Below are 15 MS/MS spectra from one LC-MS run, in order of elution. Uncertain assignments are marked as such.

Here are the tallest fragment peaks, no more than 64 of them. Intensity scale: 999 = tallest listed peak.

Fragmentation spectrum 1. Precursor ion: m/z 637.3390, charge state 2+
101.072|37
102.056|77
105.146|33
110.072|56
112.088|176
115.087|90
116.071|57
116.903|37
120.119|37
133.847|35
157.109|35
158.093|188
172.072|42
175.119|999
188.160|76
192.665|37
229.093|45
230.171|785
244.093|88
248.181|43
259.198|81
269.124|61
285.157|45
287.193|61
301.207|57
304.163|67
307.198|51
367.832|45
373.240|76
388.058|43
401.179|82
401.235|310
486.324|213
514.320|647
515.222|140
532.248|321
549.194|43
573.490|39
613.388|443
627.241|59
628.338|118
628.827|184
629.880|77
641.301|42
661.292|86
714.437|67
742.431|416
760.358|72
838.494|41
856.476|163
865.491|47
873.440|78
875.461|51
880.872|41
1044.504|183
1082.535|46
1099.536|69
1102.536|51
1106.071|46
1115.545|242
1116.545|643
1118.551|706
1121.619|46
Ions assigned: 102.056 immonium E, 112.088 immonium R-NH3, 157.109 y1-H2O, 158.093 y1-NH3, 175.119 y1, 229.093 int(NN), 230.171 intact tag, 244.093 int(EN), 259.198 a1, 287.193 b1, 304.163 y2, 373.240 a2, 401.179 y3-NH3, 401.235 b2, 486.324 a3, 514.320 b3, 515.222 y4-NH3, 532.248 y4, 613.388 b4, 628.338 precursor-H2O^2, 628.827 precursor-NH3^2, 661.292 y5, 714.437 a5, 742.431 b5, 760.358 y6, 856.476 b6, 873.440 y7, 1082.535 b8-NH3
Possible peptides:
#1 (+229.16)-GNLVENNER | confident, 99%
Modified residues: a TMT 6/10/11-plex tag on the N-terminus; Molecular formula: C49[13C]4H89N16[15N]O19; Error: +0.7 ppm; Observed mass: 1272.663 Da; Specificity: one end was not made by the enzyme

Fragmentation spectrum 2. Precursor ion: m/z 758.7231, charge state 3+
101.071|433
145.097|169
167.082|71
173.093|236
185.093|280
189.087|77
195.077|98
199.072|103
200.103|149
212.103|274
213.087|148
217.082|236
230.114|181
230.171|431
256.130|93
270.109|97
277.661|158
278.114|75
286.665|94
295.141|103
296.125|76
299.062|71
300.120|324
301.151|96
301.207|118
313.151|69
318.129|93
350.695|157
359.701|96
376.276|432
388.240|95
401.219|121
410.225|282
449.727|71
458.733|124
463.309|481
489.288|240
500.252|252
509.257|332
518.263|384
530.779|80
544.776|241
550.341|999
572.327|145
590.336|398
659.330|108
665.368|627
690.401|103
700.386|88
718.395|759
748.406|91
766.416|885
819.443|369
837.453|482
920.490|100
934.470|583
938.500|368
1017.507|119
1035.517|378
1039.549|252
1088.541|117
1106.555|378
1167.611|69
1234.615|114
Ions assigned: 101.071 immonium Q, 145.097 int(TA-CO), 173.093 int(TA), 189.087 int(ST), 199.072 int(TD-H2O), 200.103 int(AQ), 212.103 int(TQ-H2O), 217.082 int(TD), 230.114 int(TQ), 230.171 intact tag, 300.120 int(TDT-H2O), 301.151 int(TAQ), 301.207 b1, 318.129 int(TDT), 376.276 y1, 388.240 b2, 410.225 y6-H2O^2, 463.309 y2, 489.288 b3, 550.341 y3, 572.327 b4-H2O, 590.336 b4, 665.368 y4, 690.401 a5, 700.386 b5-H2O, 718.395 b5, 748.406 y5-H2O, 766.416 y5, 819.443 b6, 837.453 y6, 920.490 y7-H2O, 934.470 b7, 938.500 y7, 1017.507 b8-H2O, 1035.517 b8, 1039.549 y8, 1088.541 b9-H2O, 1106.555 b9, 1167.611 y9, 1234.615 b10
Possible peptides:
#1 (+229.16)-ASTTQTDTAQTTATDSSK(+229.16) with an M+1 precursor | confident, 99%
Modified residues: a TMT 6/10/11-plex tag on the N-terminus and a TMT 6/10/11-plex tag on K18; Molecular formula: C86[13C]8H159N23[15N]2O39; Observed mass: 2273.147 Da (M+1 peak)

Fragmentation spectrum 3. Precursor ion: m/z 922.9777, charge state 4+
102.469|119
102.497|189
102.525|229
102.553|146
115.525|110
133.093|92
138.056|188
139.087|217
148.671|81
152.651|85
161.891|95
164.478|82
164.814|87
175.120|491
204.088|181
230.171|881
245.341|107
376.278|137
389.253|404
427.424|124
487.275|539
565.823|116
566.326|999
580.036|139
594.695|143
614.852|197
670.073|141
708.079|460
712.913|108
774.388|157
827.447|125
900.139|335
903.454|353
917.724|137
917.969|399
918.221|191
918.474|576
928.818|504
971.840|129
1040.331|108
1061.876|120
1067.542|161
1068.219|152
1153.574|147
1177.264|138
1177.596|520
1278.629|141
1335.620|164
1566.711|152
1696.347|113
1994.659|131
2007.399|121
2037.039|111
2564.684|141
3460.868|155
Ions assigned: 175.120 y1, 230.171 intact tag, 389.253 y3, 487.275 b3, 566.326 b7^2, 594.695 b11^3, 614.852 b8^2, 708.079 b14^3, 712.913 b10^2, 774.388 b6, 827.447 b17^3, 903.454 y8, 917.724 precursor-H2O^4, 917.969 precursor-NH3^4, 918.221 precursor-NH3^4 iso1, 918.474 precursor-NH3^4 iso2, 1335.620 y12
Possible peptides:
#1 (+229.16)-AADTGEK(+229.16)PPVK(+229.16)PQDNDESESPSQSDTIR with an M+3 precursor | possible, 60%
#2 (+229.16)-AADTGEK(+229.16)PPVK(+229.16)PQDN(+0.98)DESESPSQSDTIR with an M+2 precursor | unlikely, 20%
#3 (+229.16)-AADTGEK(+229.16)PPVK(+229.16)PQ(+0.98)DNDESESPSQSDTIR with an M+2 precursor | unlikely, 5%
Either deamidation, or the instrument picked a heavier isotope.
Observed mass: 3687.882 Da (M+3 peak)

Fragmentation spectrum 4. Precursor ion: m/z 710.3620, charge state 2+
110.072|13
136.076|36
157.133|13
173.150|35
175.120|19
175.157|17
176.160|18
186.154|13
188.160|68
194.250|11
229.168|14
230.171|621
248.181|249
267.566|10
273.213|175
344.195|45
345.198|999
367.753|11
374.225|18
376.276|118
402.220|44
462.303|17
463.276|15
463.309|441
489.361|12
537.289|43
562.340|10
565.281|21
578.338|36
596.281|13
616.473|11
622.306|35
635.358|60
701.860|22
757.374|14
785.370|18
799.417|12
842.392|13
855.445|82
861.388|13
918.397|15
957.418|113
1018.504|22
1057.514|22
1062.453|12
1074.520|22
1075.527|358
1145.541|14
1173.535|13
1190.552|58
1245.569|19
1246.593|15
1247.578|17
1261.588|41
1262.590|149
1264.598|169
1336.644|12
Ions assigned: 136.076 immonium Y, 230.171 intact tag, 345.198 b1, 374.225 a2, 376.276 y1, 402.220 b2, 463.309 y2, 537.289 a3, 565.281 b3, 578.338 y3, 622.306 b4, 635.358 y4, 757.374 a5, 785.370 b5, 842.392 b6, 855.445 y6, 957.418 b7, 1018.504 y7, 1057.514 y8-H2O, 1075.527 y8
Possible peptides:
#1 (+229.16)-N(+0.98)GYGYGDSK(+229.16) | confident, 99%
Modified residues: a TMT 6/10/11-plex tag on the N-terminus, deamidation on N1 and a TMT 6/10/11-plex tag on K9; Molecular formula: C57[13C]8H96N12[15N]2O21; Error: +0.8 ppm; Observed mass: 1418.709 Da

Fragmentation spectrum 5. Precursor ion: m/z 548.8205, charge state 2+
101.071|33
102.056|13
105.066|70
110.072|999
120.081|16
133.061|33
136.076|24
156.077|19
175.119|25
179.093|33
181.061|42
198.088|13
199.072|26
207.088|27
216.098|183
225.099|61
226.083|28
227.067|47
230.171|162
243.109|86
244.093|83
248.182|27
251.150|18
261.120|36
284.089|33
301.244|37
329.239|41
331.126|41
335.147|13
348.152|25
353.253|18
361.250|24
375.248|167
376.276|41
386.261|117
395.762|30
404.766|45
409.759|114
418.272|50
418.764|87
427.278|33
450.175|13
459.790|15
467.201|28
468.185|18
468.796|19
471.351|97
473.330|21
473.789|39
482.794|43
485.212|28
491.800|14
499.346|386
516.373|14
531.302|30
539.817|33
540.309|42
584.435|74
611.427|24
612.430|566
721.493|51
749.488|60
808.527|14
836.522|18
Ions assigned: 101.071 immonium Q, 110.072 immonium H, 133.061 y1, 198.088 int(SQ-H2O), 207.088 int(HS-H2O), 216.098 int(SQ), 225.099 int(HS), 230.171 intact tag, 243.109 y4^2, 244.093 y2-NH3, 251.150 int(LH), 261.120 y2, 301.244 a1, 329.239 b1, 331.126 y3-NH3, 348.152 y3, 375.248 b5^2, 386.261 b2, 409.759 b6-H2O^2, 418.764 b6^2, 467.201 y4-H2O, 468.185 y4-NH3, 471.351 a3, 473.789 b7-H2O^2, 482.794 b7^2, 485.212 y4, 499.346 b3, 539.817 precursor-H2O^2, 540.309 precursor-NH3^2, 584.435 a4, 612.430 b4, 721.493 a5, 749.488 b5, 808.527 a6, 836.522 b6
Possible peptides:
#1 (+229.16)-VGLLHSQN | confident, 99%
Modified residues: a TMT 6/10/11-plex tag on the N-terminus; Molecular formula: C45[13C]4H82N13[15N]O14; Error: +2.3 ppm; Observed mass: 1095.626 Da; Specificity: one end was not made by the enzyme

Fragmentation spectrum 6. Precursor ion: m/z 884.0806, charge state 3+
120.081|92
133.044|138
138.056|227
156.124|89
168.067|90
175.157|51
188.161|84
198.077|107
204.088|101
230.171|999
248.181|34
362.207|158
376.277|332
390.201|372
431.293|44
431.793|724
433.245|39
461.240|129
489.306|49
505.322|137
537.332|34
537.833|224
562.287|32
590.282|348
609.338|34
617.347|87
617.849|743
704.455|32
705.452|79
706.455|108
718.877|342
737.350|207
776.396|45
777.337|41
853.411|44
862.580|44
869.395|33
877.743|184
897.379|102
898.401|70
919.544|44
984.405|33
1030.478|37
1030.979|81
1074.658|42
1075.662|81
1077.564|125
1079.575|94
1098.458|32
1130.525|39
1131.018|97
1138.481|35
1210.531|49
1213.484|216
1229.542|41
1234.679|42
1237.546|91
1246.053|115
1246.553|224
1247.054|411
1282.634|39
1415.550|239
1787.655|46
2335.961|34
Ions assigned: 120.081 immonium F, 133.044 immonium C(cam), 230.171 intact tag, 362.207 a1, 376.277 y1, 390.201 b1, 431.793 y3^2, 433.245 a2, 461.240 b2, 489.306 y4^2, 505.322 y2, 537.833 y5^2, 562.287 a3, 590.282 b3, 609.338 y6-NH3^2, 617.849 y6^2, 718.877 y8^2, 737.350 b4, 776.396 y9^2, 862.580 y3, 877.743 precursor-H2O^3, 897.379 b5, 984.405 b6, 1030.478 y13^2, 1030.979 y13^2 iso1, 1074.658 y5, 1075.662 y5 iso1, 1098.458 b7, 1130.525 y15^2, 1131.018 y15^2 iso1, 1213.484 b8, 1234.679 y6, 1415.550 b10, 1787.655 b13
Possible peptides:
#1 (+229.16)-C(+57.02)AEFC(+57.02)SNDSDC(+57.02)PDK(+229.16)EK(+229.16) with an M+1 precursor | confident, 99%
Modified residues: a TMT 6/10/11-plex tag on the N-terminus, carbamidomethylation on C1, carbamidomethylation on C5, carbamidomethylation on C11, a TMT 6/10/11-plex tag on K14 and a TMT 6/10/11-plex tag on K16; Molecular formula: C100[13C]12H176N25[15N]3O39S3; Observed mass: 2649.220 Da (M+1 peak)

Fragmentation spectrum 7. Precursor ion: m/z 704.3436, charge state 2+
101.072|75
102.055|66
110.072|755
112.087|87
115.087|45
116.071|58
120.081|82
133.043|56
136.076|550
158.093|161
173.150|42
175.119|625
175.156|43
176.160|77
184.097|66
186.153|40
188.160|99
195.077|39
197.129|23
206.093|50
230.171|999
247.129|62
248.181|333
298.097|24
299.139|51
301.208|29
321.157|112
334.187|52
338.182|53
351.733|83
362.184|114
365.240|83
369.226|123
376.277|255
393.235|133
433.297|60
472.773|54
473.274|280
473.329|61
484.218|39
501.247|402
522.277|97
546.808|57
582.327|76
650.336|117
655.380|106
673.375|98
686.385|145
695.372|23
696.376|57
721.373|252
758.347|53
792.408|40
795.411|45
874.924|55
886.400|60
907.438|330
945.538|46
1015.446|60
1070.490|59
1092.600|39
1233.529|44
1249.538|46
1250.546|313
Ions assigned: 101.072 immonium Q, 102.055 immonium E, 112.087 immonium R-NH3, 136.076 immonium Y, 158.093 y1-NH3, 175.119 y1, 230.171 intact tag, 321.157 y2-NH3, 338.182 y2, 365.240 a1, 393.235 b1, 484.218 y3-NH3, 501.247 y3, 522.277 b2, 650.336 b3, 721.373 b4, 758.347 y6, 792.408 b5, 886.400 y7, 907.438 b6, 1015.446 y8
Possible peptides:
#1 (+229.16)-YEQAADYYR | confident, 99%
Modified residues: a TMT 6/10/11-plex tag on the N-terminus; Molecular formula: C61[13C]4H91N14[15N]O20; Error: +4.1 ppm; Observed mass: 1406.673 Da; Specificity: one end was not made by the enzyme

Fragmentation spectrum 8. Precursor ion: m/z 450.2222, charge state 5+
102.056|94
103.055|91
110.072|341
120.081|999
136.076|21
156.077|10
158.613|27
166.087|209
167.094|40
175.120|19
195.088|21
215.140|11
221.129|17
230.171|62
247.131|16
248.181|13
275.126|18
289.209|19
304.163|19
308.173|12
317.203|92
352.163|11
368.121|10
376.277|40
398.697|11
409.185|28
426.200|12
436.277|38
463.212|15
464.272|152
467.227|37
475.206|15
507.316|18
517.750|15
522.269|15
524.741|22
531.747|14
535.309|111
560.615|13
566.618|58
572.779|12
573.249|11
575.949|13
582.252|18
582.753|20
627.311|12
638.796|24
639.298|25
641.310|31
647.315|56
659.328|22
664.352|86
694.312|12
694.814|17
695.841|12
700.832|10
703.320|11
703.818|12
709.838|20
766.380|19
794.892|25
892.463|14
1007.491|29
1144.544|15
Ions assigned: 102.056 immonium E, 110.072 immonium H, 120.081 immonium F, 166.087 y1, 167.094 int(GH-CO), 195.088 int(GH), 230.171 intact tag, 247.131 int(HH-CO), 275.126 int(HH), 289.209 a1, 308.173 int(HLG), 317.203 b1, 352.163 int(HVD), 368.121 int(DDH), 409.185 int(GHVD), 436.277 a2, 464.272 b2, 507.316 a3, 535.309 b3, 572.779 b8^2, 575.949 b13^3, 641.310 b9^2, 647.315 b15^3, 664.352 b4, 700.832 b10-H2O^2, 709.838 b10^2, 766.380 b11^2, 794.892 b12^2, 892.463 b6, 1007.491 b7, 1144.544 b8
Possible peptides:
#1 (+229.16)-SFAELDDHHHLGHVDAAF | confident, 99%
Modified residues: a TMT 6/10/11-plex tag on the N-terminus; Molecular formula: C98[13C]4H144N27[15N]O30; Error: +1.7 ppm; Observed mass: 2246.075 Da; Specificity: one end was not made by the enzyme

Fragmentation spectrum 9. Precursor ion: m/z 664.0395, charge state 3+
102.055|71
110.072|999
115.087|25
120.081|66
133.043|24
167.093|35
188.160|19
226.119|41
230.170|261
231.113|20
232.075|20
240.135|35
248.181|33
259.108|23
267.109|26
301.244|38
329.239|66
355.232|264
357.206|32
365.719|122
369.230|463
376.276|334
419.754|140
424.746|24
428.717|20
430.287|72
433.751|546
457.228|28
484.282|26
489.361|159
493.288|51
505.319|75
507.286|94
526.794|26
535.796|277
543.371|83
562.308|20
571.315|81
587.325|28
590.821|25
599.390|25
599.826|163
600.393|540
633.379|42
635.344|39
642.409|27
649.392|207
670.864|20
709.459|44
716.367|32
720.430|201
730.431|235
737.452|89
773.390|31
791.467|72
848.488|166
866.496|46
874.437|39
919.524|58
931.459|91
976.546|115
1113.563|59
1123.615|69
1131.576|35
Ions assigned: 102.055 immonium E, 110.072 immonium H, 120.081 immonium F, 133.043 immonium C(cam), 230.170 intact tag, 232.075 int(AC(+57.02)), 267.109 int(HE), 301.244 a1, 329.239 b1, 369.230 b5^2, 376.276 y1, 424.746 y6^2, 430.287 b2, 433.751 b6^2, 489.361 y2, 507.286 b7^2, 526.794 b8-H2O^2, 535.796 b8^2, 543.371 b3, 562.308 y9^2, 571.315 b9^2, 590.821 b10-H2O^2, 599.826 b10^2, 600.393 b4, 635.344 b11^2, 649.392 y3, 670.864 b12^2, 709.459 a5, 720.430 y4, 737.452 b5, 791.467 y5, 848.488 y6, 866.496 b6, 919.524 y7, 976.546 y8, 1123.615 y9
Possible peptides:
#1 (+229.16)-VTLGHEFGAGAAC(+57.02)LK(+229.16) with an M+1 precursor | confident, 99%
Modified residues: a TMT 6/10/11-plex tag on the N-terminus, carbamidomethylation on C13 and a TMT 6/10/11-plex tag on K15; Molecular formula: C83[13C]8H147N21[15N]2O24S; Observed mass: 1989.097 Da (M+1 peak)

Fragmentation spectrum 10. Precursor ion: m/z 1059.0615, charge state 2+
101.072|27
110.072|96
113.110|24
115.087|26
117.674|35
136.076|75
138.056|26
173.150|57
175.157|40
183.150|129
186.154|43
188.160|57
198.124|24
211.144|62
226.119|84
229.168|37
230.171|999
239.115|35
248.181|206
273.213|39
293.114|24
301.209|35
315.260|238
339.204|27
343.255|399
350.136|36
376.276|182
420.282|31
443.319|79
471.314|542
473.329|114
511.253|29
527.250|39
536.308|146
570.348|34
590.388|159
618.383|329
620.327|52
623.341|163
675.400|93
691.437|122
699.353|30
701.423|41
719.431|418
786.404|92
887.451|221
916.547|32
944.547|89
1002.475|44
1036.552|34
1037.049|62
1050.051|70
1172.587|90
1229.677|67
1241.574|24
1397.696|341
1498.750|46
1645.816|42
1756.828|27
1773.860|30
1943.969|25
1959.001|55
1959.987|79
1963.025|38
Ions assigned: 101.072 immonium Q, 136.076 immonium Y, 198.124 int(PQ-CO), 226.119 int(PQ), 230.171 intact tag, 315.260 a1, 339.204 int(PQL), 343.255 b1, 376.276 y1, 443.319 a2, 471.314 b2, 511.253 int(PQLGD), 536.308 y2, 590.388 a3, 618.383 b3, 623.341 y3, 691.437 a4, 699.353 y10^2, 701.423 b4-H2O, 719.431 b4, 786.404 y4, 887.451 y5, 916.547 a6, 944.547 b6, 1002.475 y6, 1050.051 precursor-NH3^2, 1172.587 y8, 1229.677 b9, 1397.696 y10, 1498.750 y11, 1645.816 y12, 1773.860 y13
Possible peptides:
#1 (+229.16)-LQFTPQLGDTYSC(+57.02)K(+229.16) with an M+1 precursor | confident, 99%
Modified residues: a TMT 6/10/11-plex tag on the N-terminus, carbamidomethylation on C13 and a TMT 6/10/11-plex tag on K14; Molecular formula: C89[13C]8H152N20[15N]2O28S; Observed mass: 2116.108 Da (M+1 peak)

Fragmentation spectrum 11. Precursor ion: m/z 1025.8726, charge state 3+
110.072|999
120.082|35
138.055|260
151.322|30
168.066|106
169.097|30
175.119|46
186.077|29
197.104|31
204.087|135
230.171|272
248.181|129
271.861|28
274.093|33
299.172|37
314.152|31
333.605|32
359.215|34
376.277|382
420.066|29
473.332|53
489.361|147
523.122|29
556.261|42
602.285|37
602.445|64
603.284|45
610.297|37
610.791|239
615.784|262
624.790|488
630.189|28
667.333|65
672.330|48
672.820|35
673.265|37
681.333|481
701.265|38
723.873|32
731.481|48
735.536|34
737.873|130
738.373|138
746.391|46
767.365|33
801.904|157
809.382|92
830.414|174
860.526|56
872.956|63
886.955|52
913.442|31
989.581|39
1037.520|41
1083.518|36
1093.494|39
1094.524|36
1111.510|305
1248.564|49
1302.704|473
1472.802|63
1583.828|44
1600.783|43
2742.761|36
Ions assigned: 110.072 immonium H, 120.082 immonium F, 230.171 intact tag, 299.172 int(IQG), 359.215 b1, 376.277 y1, 489.361 y2, 602.445 y3, 615.784 b9-H2O^2, 624.790 b9^2, 672.330 b10-H2O^2, 672.820 b10-NH3^2, 681.333 b10^2, 701.265 int(PSEEEE), 731.481 y4, 737.873 b11^2, 738.373 b11^2 iso1, 801.904 b12^2, 809.382 b5, 830.414 b13^2, 860.526 y5, 886.955 b14^2, 989.581 y6, 1083.518 a8, 1093.494 b8-H2O, 1111.510 b8, 1248.564 b9, 1302.704 y9, 1472.802 y11, 1583.828 y12-NH3
Possible peptides:
#1 (+229.16)-ESSFETNSHLIQGLPSEEEELIK(+229.16) with an M+1 precursor | confident, 99%
Modified residues: a TMT 6/10/11-plex tag on the N-terminus and a TMT 6/10/11-plex tag on K23; Molecular formula: C129[13C]8H218N30[15N]2O47; Observed mass: 3074.596 Da (M+1 peak)

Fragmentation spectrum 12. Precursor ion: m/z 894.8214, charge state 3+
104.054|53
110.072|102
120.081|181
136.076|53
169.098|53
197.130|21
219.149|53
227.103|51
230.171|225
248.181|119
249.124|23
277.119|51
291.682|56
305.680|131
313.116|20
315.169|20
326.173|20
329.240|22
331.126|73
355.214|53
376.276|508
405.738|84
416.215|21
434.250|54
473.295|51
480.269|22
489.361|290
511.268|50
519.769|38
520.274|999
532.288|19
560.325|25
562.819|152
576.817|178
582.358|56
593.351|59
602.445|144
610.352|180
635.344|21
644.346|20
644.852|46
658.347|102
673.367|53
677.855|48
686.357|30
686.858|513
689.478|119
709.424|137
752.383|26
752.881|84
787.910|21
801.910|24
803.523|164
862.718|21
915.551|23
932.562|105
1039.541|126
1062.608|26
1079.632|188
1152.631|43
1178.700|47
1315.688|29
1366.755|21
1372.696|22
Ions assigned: 104.054 immonium M, 110.072 immonium H, 120.081 immonium F, 136.076 immonium Y, 230.171 intact tag, 249.124 int(FE-CO), 277.119 int(FE), 305.680 b4^2, 313.116 int(ENS-H2O), 315.169 int(NSL), 329.240 b1, 331.126 int(ENS), 355.214 b5^2, 376.276 y1, 405.738 b6^2, 434.250 b7^2, 473.295 b3, 489.361 y2, 511.268 b9-H2O^2, 520.274 b9^2, 576.817 b10^2, 582.358 a4, 602.445 y3, 610.352 b4, 658.347 b11^2, 677.855 b12-H2O^2, 686.858 b12^2, 689.478 y4, 709.424 b5, 752.383 b13^2, 752.881 b13^2 iso1, 801.910 b14^2, 803.523 y5, 932.562 y6, 1039.541 b9, 1062.608 y7-NH3, 1079.632 y7, 1152.631 b10, 1178.700 y8, 1315.688 b11, 1366.755 y10
Possible peptides:
#1 (+229.16)-VGSHVTGGDIYGMVFENSLIK(+229.16) with an M+1 precursor | confident, 99%
Modified residues: a TMT 6/10/11-plex tag on the N-terminus and a TMT 6/10/11-plex tag on K21; Molecular formula: C115[13C]8H195N27[15N]2O35S; Observed mass: 2681.442 Da (M+1 peak)

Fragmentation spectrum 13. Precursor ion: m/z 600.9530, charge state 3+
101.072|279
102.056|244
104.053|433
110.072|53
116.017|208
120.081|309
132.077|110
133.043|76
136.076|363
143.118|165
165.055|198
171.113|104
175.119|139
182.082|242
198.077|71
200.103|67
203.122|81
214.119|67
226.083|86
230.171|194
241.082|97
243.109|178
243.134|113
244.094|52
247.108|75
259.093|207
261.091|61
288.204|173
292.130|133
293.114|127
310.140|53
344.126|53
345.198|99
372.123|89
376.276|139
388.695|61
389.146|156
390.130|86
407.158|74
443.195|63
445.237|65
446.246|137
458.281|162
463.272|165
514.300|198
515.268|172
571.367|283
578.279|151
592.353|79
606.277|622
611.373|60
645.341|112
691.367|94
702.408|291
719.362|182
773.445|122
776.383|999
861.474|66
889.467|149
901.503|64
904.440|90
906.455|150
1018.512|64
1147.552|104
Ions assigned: 101.072 immonium Q, 102.056 immonium E, 104.053 immonium M, 133.043 immonium C(cam), 136.076 immonium Y, 182.082 y1, 230.171 intact tag, 292.130 y2-H2O, 293.114 y2-NH3, 310.140 y2, 345.198 b1, 407.158 y3-NH3, 446.246 b2, 578.279 a3, 606.277 b3, 691.367 a4, 719.362 b4, 776.383 b5, 861.474 a6, 889.467 b6, 1018.512 b7, 1147.552 b8
Possible peptides:
#1 (+229.16)-DTC(+57.02)LGLEEMVNQY | confident, 99%
Modified residues: a TMT 6/10/11-plex tag on the N-terminus and carbamidomethylation on C3; Molecular formula: C73[13C]4H122N17[15N]O27S2; Error: +5.5 ppm; Observed mass: 1799.837 Da; Specificity: one end was not made by the enzyme

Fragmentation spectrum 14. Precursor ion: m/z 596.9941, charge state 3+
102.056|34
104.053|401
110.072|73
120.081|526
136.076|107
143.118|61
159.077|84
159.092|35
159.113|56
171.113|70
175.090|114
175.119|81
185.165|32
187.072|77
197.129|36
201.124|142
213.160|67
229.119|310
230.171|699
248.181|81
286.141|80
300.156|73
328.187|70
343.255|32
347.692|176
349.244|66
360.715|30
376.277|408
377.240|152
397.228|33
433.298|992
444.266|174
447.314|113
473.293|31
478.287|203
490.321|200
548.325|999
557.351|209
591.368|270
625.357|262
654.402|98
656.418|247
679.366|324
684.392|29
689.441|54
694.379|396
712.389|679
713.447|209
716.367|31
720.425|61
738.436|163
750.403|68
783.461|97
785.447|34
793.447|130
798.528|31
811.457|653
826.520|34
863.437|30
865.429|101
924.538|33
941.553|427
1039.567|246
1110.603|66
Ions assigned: 104.053 immonium M, 120.081 immonium F, 159.077 int(DA-CO), 185.165 int(VL-CO), 187.072 int(DA), 201.124 int(LD-CO), 213.160 int(VL), 229.119 int(LD), 230.171 intact tag, 300.156 int(LDA), 328.187 int(VLD), 349.244 a1, 376.277 y1, 377.240 b1, 433.298 y2, 478.287 b2, 548.325 y3, 625.357 b3, 679.366 y4, 684.392 a4, 694.379 b4-H2O, 712.389 b4, 750.403 y5, 783.461 a5, 793.447 b5-H2O, 811.457 b5, 865.429 y6, 924.538 b6, 1039.567 b7, 1110.603 b8
Possible peptides:
#1 (+229.16)-FTFSVLDAMN(+0.98)GK(+229.16) | confident, 99%
Modified residues: a TMT 6/10/11-plex tag on the N-terminus, deamidation on N10 and a TMT 6/10/11-plex tag on K12; Molecular formula: C76[13C]8H131N15[15N]2O23S; Error: +4.0 ppm; Observed mass: 1787.960 Da

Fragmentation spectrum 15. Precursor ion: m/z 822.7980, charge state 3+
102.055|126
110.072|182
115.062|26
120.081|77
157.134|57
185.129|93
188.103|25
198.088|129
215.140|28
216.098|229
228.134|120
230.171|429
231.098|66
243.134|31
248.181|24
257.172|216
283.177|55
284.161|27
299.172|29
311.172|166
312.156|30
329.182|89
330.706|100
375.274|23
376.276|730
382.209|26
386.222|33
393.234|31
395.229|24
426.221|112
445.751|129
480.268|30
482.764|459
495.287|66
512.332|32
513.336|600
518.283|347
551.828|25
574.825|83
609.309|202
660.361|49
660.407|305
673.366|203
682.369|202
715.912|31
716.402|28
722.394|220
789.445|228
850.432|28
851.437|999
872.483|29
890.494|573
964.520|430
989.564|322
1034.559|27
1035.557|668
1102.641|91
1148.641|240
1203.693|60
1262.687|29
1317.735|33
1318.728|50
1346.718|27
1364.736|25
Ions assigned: 102.055 immonium E, 110.072 immonium H, 120.081 immonium F, 157.134 int(LA-CO), 185.129 int(LA), 188.103 int(NT-CO), 198.088 int(NT-H2O), 215.140 int(TL), 216.098 int(NT), 228.134 int(LN), 230.171 intact tag, 231.098 int(TE), 243.134 int(EL), 257.172 y2^2, 299.172 int(ALN), 311.172 int(LNT-H2O), 329.182 int(LNT), 330.706 y3^2, 376.276 y1, 386.222 y4-H2O^2, 393.234 b1, 395.229 y4^2, 445.751 y5^2, 480.268 b2, 495.287 y6^2, 513.336 y2, 551.828 y7^2, 609.309 b3, 660.407 y3, 715.912 y10^2, 722.394 b4, 789.445 y4, 851.437 b5, 890.494 y5, 964.520 b6, 989.564 y6, 1035.557 b7, 1102.641 y7, 1148.641 b8, 1203.693 y8, 1262.687 b9, 1317.735 y9, 1318.728 y9 iso1, 1346.718 b10-NH3
Possible peptides:
#1 (+229.16)-YSELELALNTLVTEFHK(+229.16) with an M+1 precursor | confident, 99%
Modified residues: a TMT 6/10/11-plex tag on the N-terminus and a TMT 6/10/11-plex tag on K17; Molecular formula: C108[13C]8H183N23[15N]2O33; Observed mass: 2465.372 Da (M+1 peak)

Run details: Taxonomy: Oreochromis niloticus niloticus. Conditions of this sample: fraction: 5. Digestion enzyme: trypsin. Fragment spectra were generated by HCD and measured on Q Exactive.